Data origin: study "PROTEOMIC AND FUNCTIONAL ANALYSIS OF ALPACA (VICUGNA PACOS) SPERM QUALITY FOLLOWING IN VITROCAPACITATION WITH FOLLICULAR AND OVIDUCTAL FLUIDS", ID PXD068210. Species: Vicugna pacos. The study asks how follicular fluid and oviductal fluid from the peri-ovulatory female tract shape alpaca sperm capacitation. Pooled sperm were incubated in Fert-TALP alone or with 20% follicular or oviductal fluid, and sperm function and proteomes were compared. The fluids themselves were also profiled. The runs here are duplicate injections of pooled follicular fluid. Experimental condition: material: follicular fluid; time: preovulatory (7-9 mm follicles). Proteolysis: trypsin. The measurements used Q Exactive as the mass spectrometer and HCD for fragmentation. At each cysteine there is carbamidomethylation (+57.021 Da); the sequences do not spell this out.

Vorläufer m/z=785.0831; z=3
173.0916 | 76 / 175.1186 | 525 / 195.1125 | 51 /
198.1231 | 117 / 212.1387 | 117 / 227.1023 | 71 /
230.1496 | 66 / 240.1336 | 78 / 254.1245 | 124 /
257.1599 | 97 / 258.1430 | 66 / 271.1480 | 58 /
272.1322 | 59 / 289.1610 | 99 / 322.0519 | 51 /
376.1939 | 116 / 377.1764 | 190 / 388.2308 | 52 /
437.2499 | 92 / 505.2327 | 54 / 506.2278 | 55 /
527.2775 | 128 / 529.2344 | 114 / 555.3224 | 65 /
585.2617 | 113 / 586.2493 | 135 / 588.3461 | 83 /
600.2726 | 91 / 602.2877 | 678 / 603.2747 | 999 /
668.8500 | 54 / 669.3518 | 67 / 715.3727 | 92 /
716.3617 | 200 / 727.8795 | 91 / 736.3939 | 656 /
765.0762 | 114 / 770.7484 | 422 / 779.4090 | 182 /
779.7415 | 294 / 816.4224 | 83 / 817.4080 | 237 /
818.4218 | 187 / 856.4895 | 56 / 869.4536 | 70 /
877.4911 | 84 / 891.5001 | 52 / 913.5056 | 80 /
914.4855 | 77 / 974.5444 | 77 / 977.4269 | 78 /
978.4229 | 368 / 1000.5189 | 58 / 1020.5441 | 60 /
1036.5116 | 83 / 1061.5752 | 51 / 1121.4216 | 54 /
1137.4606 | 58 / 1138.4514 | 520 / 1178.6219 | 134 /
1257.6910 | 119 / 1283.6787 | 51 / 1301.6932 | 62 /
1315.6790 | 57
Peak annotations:
175.1186 y1
779.7415 p-17^3 13C
779.4090 p-17^3
527.2775 b9^2
254.1245 b2-17
529.2344 b4
600.2726 b5
877.4911 y16^2
1036.5116 b9-17
669.3518 b12^2 13C
1000.5189 y9-17
271.1480 b2
668.8500 b12^2
1283.6787 y12-17
Possible peptides:
- NREEAPSLRPVSPPISK[Carbamyl]GGYR, unlikely, 30%
- none of these, likely, 70%
Precursor neutral mass: 2352.227 Da